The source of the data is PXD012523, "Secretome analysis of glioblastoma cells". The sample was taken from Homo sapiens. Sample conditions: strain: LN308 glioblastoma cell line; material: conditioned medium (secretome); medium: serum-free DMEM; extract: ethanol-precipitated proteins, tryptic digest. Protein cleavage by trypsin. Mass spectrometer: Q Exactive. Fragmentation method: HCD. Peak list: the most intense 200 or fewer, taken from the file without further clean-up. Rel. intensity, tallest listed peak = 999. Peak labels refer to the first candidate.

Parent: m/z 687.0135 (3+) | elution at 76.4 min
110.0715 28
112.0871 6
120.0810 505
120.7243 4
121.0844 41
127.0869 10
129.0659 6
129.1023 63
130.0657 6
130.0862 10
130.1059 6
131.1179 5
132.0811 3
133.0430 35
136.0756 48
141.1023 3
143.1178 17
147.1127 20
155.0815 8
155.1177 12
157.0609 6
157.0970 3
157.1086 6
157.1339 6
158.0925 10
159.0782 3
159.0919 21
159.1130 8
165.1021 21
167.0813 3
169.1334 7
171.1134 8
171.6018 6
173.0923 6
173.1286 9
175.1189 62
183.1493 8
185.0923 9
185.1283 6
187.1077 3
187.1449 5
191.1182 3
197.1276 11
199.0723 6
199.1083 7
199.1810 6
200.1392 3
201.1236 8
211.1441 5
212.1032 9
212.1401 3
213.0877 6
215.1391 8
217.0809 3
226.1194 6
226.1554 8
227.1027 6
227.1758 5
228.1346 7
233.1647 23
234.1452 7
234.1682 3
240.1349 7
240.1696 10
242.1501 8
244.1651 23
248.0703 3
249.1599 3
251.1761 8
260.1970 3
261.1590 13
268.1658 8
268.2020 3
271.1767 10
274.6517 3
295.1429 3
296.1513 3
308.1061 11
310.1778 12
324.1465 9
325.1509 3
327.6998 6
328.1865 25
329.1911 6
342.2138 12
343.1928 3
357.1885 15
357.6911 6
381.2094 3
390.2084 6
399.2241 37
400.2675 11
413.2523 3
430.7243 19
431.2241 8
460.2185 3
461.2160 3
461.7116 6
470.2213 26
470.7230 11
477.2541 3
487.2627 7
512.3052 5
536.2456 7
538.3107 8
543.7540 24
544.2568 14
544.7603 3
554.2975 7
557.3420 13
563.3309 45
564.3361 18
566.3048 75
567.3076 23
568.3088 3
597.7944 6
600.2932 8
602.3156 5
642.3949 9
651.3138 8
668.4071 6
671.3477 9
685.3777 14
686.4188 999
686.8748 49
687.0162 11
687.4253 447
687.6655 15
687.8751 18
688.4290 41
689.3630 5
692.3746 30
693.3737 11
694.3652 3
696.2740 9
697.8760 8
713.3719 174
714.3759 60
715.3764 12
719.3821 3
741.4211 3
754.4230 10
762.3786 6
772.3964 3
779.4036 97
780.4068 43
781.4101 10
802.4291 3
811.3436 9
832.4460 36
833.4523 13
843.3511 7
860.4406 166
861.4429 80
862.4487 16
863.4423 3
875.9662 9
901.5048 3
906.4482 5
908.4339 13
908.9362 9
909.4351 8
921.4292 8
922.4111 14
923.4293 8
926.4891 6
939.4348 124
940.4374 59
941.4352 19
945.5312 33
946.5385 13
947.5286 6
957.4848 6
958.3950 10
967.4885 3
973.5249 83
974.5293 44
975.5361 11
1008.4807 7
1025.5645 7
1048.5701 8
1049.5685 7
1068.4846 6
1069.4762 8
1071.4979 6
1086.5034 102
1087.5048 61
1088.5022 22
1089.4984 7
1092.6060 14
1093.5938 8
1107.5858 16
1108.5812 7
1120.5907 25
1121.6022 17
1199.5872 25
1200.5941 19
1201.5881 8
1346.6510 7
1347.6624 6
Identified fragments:
y1 +K: 147.1127
y2 +P: 244.1651
y3 +R: 400.2675
y4 +Y: 563.3309
y5 +E: 692.3746
y6 +S: 779.4036
y6++: 390.2084
y7 +C[+57.0215]: 939.4348
y7++: 470.2213
y8 +F: 1086.5034
y8++: 543.7540
y9 +L: 1199.5872
y9++: 600.2932
y10 +F: 1346.6510
b5: 566.3048
b6 +F: 713.3719
b6++: 357.1885
b7 +F: 860.4406
b7++: 430.7243
b8 +L: 973.5249
b8++: 487.2627
b9 +F: 1120.5907
b14++: 908.4339
y1-H2O: 129.1023
y1-NH3: 130.0862
y2-H2O: 226.1554
y6-NH3: 762.3786
y7-H2O: 921.4292
y7-NH3: 922.4111
y7-H2O++: 461.2160
y7-NH3++: 461.7116
y8-H2O: 1068.4846
y8-NH3: 1069.4762
b4-H2O: 477.2541
b5-H2O++: 274.6517
a5: 538.3107
a6: 685.3777
a7: 832.4460
a8: 945.5312
precursor+++: 687.0162
int PS-CO: 157.0970
int SA: 159.0782
int PS-H2O: 167.0813
int PS: 185.0923
int SE-H2O: 199.0723
int SE: 217.0809
int FL-CO: 233.1647
int C[+57.0215]S: 248.0703
int FL: 261.1590
int FF: 295.1429
int FC[+57.0215]: 308.1061
int SEYR: 536.2456
immonium R-NH3: 112.0871
immonium F: 120.0810
immonium C(cam): 133.0430
immonium Y: 136.0756
immonium F isotope: 121.0844
y1-H2O isotope: 130.1059
int FL-CO isotope: 234.1682
b6++ isotope: 357.6911
b7++ isotope: 431.2241
y7++ isotope: 470.7230
y8++ isotope: 544.2568
y8++ 2nd isotope: 544.7603
y4 isotope: 564.3361
b5 isotope: 567.3076
b5 2nd isotope: 568.3088
y5 isotope: 693.3737
b6 isotope: 714.3759
b6 2nd isotope: 715.3764
y6 isotope: 780.4068
y6 2nd isotope: 781.4101
a7 isotope: 833.4523
b7 isotope: 861.4429
b7 2nd isotope: 862.4487
b14++ isotope: 908.9362
b14++ 2nd isotope: 909.4351
y7 isotope: 940.4374
y7 2nd isotope: 941.4352
a8 isotope: 946.5385
b8 isotope: 974.5293
b8 2nd isotope: 975.5361
y8 isotope: 1087.5048
y8 2nd isotope: 1088.5022
y8 3rd isotope: 1089.4984
b9 isotope: 1121.6022
y9 isotope: 1200.5941
y9 2nd isotope: 1201.5881
y10 isotope: 1347.6624
ID: [+57.0215]-RPPSAFFLFC[+57.0215]SEYRPK (low, 50%); else another sequence or form (low, 50%)
Neutral mass: 2058.019 Da